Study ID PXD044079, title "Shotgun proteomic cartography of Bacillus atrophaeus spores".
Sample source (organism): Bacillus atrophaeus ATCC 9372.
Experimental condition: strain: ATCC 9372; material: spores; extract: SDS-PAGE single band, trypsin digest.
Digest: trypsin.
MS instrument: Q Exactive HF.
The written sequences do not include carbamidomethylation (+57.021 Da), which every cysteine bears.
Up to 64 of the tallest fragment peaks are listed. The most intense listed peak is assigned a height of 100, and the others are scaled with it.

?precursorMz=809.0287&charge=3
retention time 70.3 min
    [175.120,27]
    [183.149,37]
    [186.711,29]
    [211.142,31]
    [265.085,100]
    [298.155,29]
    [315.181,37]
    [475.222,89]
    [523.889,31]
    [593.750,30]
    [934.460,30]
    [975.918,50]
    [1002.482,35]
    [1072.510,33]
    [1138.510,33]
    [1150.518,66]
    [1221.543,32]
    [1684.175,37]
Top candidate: WKEESEADQTASETKETPLDM (prob. 90%)
Modified residues: none
Monoisotopic mass: 2424.0639 Da
Error: +0.2 ppm
Matched intensity: 75%
Bond coverage: 7 of 20
Protein: Permease IIC component (BATR1942_17130, A0ABN3ZFH6)
Observed mass: 2424.064 Da
Peak identities: 183.149: int PL-CO, 211.142: int PL, 265.085: y(2)+, 298.155: b(2)-NH3+, 315.181: b(2)+, 475.222: y(4)+, 593.750: b(10)-H2O++, 934.460: y(8)+, 975.918: b(17)++, 1138.510: b(20)++, 1150.518: y(10)+, 1221.543: y(11)+